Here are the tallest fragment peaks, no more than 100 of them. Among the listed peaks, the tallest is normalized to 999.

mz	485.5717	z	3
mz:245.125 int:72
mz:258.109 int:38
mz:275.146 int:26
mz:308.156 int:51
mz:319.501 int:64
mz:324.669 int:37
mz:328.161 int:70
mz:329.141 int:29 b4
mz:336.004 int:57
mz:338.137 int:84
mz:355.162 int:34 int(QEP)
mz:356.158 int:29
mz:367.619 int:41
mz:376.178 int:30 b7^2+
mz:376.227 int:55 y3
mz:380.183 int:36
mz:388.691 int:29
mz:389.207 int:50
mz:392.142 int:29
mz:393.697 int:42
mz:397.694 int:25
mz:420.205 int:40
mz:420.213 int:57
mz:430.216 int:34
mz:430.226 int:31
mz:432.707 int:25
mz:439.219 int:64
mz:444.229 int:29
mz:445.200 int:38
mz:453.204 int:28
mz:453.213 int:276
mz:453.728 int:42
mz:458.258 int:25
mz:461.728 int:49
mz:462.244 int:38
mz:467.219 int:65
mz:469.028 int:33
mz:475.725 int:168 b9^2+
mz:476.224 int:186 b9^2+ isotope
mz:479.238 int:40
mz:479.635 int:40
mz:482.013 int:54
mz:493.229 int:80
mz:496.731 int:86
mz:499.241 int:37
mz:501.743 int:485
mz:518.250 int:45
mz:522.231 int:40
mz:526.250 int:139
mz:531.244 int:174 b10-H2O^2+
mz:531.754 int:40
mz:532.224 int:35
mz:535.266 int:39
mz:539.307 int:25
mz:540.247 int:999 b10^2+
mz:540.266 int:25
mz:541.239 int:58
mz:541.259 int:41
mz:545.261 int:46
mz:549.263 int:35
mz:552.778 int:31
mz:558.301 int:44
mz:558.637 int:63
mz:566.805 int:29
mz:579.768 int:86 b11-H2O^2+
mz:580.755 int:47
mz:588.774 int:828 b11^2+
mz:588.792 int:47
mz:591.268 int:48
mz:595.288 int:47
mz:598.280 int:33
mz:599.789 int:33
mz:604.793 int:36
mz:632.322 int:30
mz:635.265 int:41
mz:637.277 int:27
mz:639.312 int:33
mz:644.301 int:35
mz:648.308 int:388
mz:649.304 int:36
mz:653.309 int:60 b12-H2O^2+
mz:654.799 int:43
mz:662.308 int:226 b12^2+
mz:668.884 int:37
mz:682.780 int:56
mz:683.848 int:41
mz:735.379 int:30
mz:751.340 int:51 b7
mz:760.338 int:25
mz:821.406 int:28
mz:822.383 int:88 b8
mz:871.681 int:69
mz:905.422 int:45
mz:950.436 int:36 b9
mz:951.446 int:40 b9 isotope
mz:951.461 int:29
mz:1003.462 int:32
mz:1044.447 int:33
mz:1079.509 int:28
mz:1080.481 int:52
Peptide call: SSPGRHEAQEPFL, firm
Modifications: none | Bonds covered: 7 of 12 | Precursor neutral mass: 1453.693 Da | Order taken from the database: S1-G4, R5-E7

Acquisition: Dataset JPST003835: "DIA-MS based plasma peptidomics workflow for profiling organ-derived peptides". Organism(s): Mus musculus. Experimental condition: material: muscle; extract: endogenous peptide extract. Protease treatment was omitted before the peptides were measured. Instrument used: timsTOF HT.